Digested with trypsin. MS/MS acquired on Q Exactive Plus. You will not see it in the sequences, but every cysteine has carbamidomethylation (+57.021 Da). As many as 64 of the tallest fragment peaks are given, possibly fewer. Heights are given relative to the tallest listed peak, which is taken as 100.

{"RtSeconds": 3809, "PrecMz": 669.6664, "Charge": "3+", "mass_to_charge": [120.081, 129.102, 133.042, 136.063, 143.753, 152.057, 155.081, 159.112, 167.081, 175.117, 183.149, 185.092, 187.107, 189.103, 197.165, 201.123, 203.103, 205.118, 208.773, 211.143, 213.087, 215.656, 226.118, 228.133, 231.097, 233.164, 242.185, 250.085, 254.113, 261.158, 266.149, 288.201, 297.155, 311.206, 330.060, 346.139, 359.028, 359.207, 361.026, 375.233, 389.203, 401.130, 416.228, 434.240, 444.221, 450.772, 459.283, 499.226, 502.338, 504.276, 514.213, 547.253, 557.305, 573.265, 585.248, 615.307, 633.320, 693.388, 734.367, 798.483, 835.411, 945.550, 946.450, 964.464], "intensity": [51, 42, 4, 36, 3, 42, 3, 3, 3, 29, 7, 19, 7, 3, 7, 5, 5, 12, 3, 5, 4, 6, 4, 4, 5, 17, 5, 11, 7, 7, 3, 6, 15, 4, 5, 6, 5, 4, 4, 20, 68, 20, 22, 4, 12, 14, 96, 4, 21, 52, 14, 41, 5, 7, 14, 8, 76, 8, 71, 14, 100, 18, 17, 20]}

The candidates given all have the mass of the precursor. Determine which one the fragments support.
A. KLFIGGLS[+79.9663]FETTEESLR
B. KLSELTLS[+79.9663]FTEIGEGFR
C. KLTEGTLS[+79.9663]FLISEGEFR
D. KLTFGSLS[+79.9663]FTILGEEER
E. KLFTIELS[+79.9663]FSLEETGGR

A; KLFIGGLS[+79.9663]FETTEESLR. Matched b and y ions per candidate: 10 for A, 2 for B, 3 for C, 2 for D and 2 for E.

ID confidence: 0.99
Labelled peaks:
ion	m/z
F immonium	120.081
y1	175.117
internal TT-H2O	185.092
internal SL	201.123
internal TT	203.103
internal ET-H2O	213.087
internal IGG	228.133
internal ET	231.097
internal LF-CO	233.164
b2	242.185
internal LF	261.158
y2	288.201
y3	375.233
b4	502.338
y4	504.276
y9-H2O^2	547.253
y5-H2O	615.307
y5	633.320
y6	734.367
b8-H3PO4	798.483
y7	835.411
b9-H3PO4	945.550
y8-H2O	946.450
y8	964.464